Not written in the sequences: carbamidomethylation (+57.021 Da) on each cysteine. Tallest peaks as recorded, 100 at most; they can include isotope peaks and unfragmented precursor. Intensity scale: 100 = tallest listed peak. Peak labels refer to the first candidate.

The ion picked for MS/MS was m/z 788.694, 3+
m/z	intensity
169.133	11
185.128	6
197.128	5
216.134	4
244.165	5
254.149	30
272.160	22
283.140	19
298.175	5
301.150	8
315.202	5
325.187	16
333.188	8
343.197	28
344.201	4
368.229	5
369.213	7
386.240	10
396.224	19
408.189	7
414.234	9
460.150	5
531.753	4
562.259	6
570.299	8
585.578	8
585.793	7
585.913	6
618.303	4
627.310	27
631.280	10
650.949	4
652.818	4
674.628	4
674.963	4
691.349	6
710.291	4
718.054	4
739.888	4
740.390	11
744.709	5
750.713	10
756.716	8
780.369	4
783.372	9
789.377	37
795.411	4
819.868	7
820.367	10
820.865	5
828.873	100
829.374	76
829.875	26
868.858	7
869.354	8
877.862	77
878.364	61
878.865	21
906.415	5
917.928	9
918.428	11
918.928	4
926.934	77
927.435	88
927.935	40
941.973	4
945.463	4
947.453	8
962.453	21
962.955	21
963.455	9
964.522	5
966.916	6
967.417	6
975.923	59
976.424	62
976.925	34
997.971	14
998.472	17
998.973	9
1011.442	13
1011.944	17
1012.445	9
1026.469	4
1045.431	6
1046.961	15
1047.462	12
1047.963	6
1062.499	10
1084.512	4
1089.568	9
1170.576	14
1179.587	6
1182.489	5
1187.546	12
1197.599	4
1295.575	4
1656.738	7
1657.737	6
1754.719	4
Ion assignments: y3 (333.188), y5 (562.259), y9 (1045.431), y10 (1182.489), y11 (1295.575), y15 (1754.719), y15++ (877.862), y17++ (975.923), y18++ (1011.442), y19++ (1046.961), b3 (272.160), b4 (343.197), b5 (414.234), y6-H3PO4 (631.280), y9-H3PO4 (947.453), y10-H3PO4 (1084.512), y11-H3PO4 (1197.599), y15-H3PO4 (1656.738), y15-H3PO4++ (828.873), y15-H2O++ (868.858), y17-H3PO4++ (926.934), y17-H2O++ (966.916), y18-H3PO4++ (962.453), y19-H3PO4++ (997.971), b3-H2O (254.149), b4-H2O (325.187), b5-H2O (396.224), a3 (244.165), a4 (315.202), a5 (386.240), int. PV-CO (169.133), int. IA (185.128), int. PV (197.128), int. PCSD (460.150), int. PCSDLH (710.291), b4 isotope (344.201), y15-H3PO4++ isotope (829.374), y15-H3PO4++ 2nd isotope (829.875), y15-H2O++ isotope (869.354), y15++ isotope (878.364), y15++ 2nd isotope (878.865), y17-H3PO4++ isotope (927.435), y17-H3PO4++ 2nd isotope (927.935), y18-H3PO4++ isotope (962.955), y18-H3PO4++ 2nd isotope (963.455), y17-H2O++ isotope (967.417), y17++ isotope (976.424), y17++ 2nd isotope (976.925), y19-H3PO4++ isotope (998.472), y19-H3PO4++ 2nd isotope (998.973), y18++ isotope (1011.944), y18++ 2nd isotope (1012.445), y19++ isotope (1047.462), y19++ 2nd isotope (1047.963), y15-H3PO4 isotope (1657.737)
ID: ASIAAPVPCSDLHSTKS[+79.9663]NDASR
Posterior probability: 98%
Other possibilities: -
Modifications: phosphorylation on S17
Calculated mass: 2363.0577 Da
Intensity explained: 76%
Cleavages seen: 9 of 21
Observed mass: 2363.060 Da
Stretches of unproven order: A1-I3, P6-V7, P8-D11, S14-S17, N18-D19, A20-R22

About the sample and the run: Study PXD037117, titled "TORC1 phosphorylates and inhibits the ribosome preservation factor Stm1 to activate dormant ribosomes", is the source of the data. Species in the dataset: Saccharomyces cerevisiae and Homo sapiens. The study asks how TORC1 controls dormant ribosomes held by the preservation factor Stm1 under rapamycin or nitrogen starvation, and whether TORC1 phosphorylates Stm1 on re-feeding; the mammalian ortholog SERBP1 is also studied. Sample details: extract: phosphopeptides (Fe(III)-IMAC enrichment). Tandem mass spectra were obtained on Orbitrap Fusion Lumos.